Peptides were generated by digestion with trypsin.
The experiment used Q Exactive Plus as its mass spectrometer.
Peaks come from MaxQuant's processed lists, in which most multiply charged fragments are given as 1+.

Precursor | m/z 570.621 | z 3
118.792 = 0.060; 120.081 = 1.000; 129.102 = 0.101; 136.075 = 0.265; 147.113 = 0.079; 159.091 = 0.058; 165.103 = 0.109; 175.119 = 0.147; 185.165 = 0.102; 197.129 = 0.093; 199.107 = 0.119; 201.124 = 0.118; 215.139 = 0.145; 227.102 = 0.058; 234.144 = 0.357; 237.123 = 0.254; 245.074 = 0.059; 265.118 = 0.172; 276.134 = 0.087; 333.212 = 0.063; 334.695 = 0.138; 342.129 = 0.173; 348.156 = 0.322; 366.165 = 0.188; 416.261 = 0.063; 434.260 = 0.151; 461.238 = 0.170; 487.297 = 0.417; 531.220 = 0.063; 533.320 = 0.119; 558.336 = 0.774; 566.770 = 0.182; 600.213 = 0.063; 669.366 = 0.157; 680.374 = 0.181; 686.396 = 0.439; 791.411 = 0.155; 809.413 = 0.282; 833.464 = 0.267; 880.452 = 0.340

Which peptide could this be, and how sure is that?
TYTIVPEDEEVTVSK
Reliability: secure
Next best: none close

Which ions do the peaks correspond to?
234.144 -> y2 | 348.156 -> b3-H2O | 136.075 -> Y immonium | 237.123 -> a2 | 366.165 -> b3 | 566.770 -> y10++ | 342.129 -> internal PED | 265.118 -> b2 | 461.238 -> b4-H2O | 791.411 -> y7 | 434.260 -> y4 | 129.102 -> y1-H2O | 147.113 -> y1 | 600.213 -> internal PEDEE | 333.212 -> y3

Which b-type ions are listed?
b2 and b3.